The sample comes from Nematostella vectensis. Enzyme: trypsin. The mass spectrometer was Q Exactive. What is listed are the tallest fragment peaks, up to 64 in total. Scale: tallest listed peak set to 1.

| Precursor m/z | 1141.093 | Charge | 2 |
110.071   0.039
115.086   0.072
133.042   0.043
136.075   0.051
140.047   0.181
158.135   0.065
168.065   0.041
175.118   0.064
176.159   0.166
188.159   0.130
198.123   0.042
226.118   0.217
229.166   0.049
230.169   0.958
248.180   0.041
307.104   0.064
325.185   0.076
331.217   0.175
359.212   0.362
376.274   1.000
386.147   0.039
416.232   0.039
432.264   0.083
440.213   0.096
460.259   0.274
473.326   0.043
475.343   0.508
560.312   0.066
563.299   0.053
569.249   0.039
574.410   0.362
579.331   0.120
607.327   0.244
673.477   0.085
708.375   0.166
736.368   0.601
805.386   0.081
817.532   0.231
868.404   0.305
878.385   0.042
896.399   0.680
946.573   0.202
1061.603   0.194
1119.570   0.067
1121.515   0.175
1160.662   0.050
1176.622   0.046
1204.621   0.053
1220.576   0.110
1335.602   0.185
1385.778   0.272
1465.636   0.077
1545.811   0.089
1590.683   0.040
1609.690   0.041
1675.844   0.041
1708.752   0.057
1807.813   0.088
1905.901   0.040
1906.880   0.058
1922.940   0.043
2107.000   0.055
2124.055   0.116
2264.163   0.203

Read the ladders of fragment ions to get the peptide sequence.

The precursor's neutral mass is 2280.171 Da, given m/z 1141.093 and charge 2+.

Here is the y series, read from the C-terminus and starting from water plus a proton (19.018):
y1 376.274: +357.256 = K(+229.16)
y2 475.343: +99.069 = V
y3 574.410: +99.067 = V
y4 673.477: +99.067 = V
y6 817.532: +144.055 = a gap (could be G + S, in either order)
y7 946.573: +129.041 = E
y8 1061.603: +115.030 = D
y9 1160.662: +99.059 = V
y11 1385.778: +225.116 = a gap (could be P + Q, in either order)
y12 1545.811: +160.033 = C(+57.02)
Spacing between the final y ion and MH+: 735.37 = an open gap

With a proton (1.007) as the starting point, the b ladder from the N-terminus reads:
b1 359.212: +358.205 = E with the terminal +229.16
b2 460.259: +101.047 = T
b3 607.327: +147.068 = F
b4 736.368: +129.041 = E
b5 896.399: +160.031 = C(+57.02)
b7 1121.515: +225.116 = a gap (could be P + Q, in either order)
b8 1220.576: +99.061 = V
b9 1335.602: +115.026 = D
b ion 1905.901: +570.299 = an open gap
Between the last b ion and the whole peptide (MH+ - H2O): 357.27 = K(+229.16)

These singly charged ions give only part of the sequence: [TMT6plex]-ETFEC[Carbamidomethyl][225.116]VDE[144.055]VVVK[TMT6plex].

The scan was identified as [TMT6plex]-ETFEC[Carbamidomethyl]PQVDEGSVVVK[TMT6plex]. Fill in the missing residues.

Gap 225.116 -> PQ (225.111)
Gap 144.055 -> GS (144.053)
Its calculated mass is 2280.171 Da, and the precursor gives 2280.171.

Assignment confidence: 99%
Fragment matches: 133.042 = imm C(cam), 198.123 = internal PQ-CO, 226.118 = internal PQ, 230.169 = tag ion, 325.185 = internal PQV, 331.217 = a1, 359.212 = b1, 376.274 = y1, 386.147 = internal C[Carbamidomethyl]PQ, 432.264 = a2, 440.213 = internal PQVD, 460.259 = b2, 475.343 = y2, 574.410 = y3, 579.331 = a3, 607.327 = b3, 673.477 = y4, 708.375 = a4, 736.368 = b4, 817.532 = y6, 868.404 = a5, 878.385 = b5-H2O, 896.399 = b5, 946.573 = y7, 1061.603 = y8, 1121.515 = b7, 1160.662 = y9, 1220.576 = b8, 1335.602 = b9, 1385.778 = y11, 1545.811 = y12, 1590.683 = b12-H2O, 1905.901 = b15